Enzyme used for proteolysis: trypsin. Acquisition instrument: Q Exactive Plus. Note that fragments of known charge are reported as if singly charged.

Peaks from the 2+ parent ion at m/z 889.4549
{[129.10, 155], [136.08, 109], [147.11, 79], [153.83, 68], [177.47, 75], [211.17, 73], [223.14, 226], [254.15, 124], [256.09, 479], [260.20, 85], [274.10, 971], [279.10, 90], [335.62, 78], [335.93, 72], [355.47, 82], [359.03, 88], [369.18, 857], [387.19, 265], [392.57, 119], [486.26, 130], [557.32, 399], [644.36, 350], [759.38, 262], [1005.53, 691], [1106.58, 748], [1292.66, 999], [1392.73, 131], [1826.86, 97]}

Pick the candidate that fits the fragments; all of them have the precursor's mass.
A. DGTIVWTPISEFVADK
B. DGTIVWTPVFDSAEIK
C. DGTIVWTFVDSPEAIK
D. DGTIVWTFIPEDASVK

C; DGTIVWTFVDSPEAIK.

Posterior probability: 0.99
Assignments:
m/z 147.11: y1
m/z 260.20: y2
m/z 557.32: y5
m/z 644.36: y6
m/z 759.38: y7
m/z 1005.53: y9
m/z 1106.58: y10
m/z 1292.66: y11
m/z 274.10: b3
m/z 387.19: b4
m/z 486.26: b5
m/z 129.10: y1-H2O
m/z 256.09: b3-H2O
m/z 369.18: b4-H2O